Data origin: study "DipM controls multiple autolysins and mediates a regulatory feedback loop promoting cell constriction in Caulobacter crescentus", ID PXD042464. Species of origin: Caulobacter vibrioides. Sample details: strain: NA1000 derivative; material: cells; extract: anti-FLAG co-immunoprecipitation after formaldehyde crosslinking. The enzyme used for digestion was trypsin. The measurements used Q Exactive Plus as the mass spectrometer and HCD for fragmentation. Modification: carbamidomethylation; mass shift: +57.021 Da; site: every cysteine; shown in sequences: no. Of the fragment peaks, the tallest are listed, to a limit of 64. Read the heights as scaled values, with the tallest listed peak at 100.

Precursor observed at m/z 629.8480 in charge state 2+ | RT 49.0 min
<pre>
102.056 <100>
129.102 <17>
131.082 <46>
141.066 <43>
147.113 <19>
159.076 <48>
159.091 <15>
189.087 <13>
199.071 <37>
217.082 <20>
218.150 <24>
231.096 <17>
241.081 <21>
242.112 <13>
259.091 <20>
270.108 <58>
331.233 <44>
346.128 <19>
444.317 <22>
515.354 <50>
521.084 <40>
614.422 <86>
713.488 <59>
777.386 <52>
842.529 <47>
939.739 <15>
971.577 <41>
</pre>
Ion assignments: 147.11 (y1) | 218.15 (y2) | 331.23 (y3) | 444.32 (y4) | 515.35 (y5) | 614.42 (y6) | 713.49 (y7) | 842.53 (y8) | 971.58 (y9) | 159.08 (b2) | 129.10 (y1-H2O) | 141.07 (b2-H2O) | 270.11 (b3-H2O) | 131.08 (a2) | 189.09 (internal-SE-CO) | 199.07 (internal-SE-H2O) | 217.08 (internal-SE) | 231.10 (internal-EE-CO) | 241.08 (internal-EE-H2O) | 259.09 (internal-EE) | 102.06 (imm. E)
Best hit: ASEEEVVALLAK
Match probability: 0.99
Other possibilities: n/a
Modified residues: none
Elemental formula: C55H95N13O20
Share of listed intensity explained: 84%
Bond coverage: 10 of 11
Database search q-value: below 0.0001
Source protein: Uncharacterized protein (CCNA_00318, A0A0H3C499)
Species: Caulobacter vibrioides
Order not fixed by the main ion series: A1-S2